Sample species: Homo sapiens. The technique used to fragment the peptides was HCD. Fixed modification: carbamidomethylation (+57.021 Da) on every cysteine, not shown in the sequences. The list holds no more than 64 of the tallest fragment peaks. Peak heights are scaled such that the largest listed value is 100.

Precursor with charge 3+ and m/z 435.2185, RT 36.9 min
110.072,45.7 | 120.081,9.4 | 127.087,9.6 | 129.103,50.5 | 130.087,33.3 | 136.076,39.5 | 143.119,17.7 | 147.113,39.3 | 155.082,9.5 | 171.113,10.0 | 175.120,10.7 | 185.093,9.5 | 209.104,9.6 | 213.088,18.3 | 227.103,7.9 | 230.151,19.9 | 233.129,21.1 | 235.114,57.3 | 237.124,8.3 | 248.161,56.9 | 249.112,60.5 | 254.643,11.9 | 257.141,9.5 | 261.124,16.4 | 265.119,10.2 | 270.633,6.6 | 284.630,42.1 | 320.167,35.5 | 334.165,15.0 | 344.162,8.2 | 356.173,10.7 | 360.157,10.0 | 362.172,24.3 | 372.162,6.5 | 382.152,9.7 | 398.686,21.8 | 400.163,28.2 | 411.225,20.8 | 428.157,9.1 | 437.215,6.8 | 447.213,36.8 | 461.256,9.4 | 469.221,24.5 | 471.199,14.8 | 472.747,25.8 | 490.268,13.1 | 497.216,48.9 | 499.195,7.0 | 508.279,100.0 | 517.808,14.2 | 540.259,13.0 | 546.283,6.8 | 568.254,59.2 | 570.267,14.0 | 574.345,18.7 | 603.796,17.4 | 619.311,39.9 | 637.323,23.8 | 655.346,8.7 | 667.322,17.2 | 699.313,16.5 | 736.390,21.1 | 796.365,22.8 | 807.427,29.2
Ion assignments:
H immonium 110.072
F immonium 120.081
y1-H2O 129.103
y1-NH3 130.087
Y immonium 136.076
int. AV-CO 143.119
y1 147.113
int. AV 171.113
a2 185.093
int. HA 209.104
b2 213.088
int. EP 227.103
y2-H2O 230.151
int. PY-CO 233.129
int. YT-CO 237.124
y2 248.161
b4 2+ 249.112
y4 2+ 254.643
int. PY 261.124
int. YT 265.119
b5 2+ 284.630
b6 2+ 334.165
int. PYT-H2O 344.162
int. FHA 356.173
b3 360.157
int. PYT 362.172
b7 2+ 398.686
int. DFH 400.163
y3 411.225
int. HAVE 437.215
b8 2+ 447.213
a4 469.221
int. DFHA 471.199
y8 2+ 472.747
y4-H2O 490.268
b4 497.216
y4 508.279
a5 540.259
y9 2+ 546.283
b5 568.254
b10-H2O 2+ 570.267
y10 2+ 603.796
y5-H2O 619.311
y5 637.323
b6 667.322
y6 736.390
b7 796.365
y7 807.427
First choice: PDFHAVEPYTK 0.99
Calculated monoisotopic mass: 1302.6245 Da; Precursor error: +7.1 ppm; Bonds covered: 10 of 10; Protein: Signal transducer and activator of transcription 1-alpha/beta (STAT1, P42224); Position in protein: 626-636; Neutral mass: 1302.634 Da; Order not shown by the fragments: none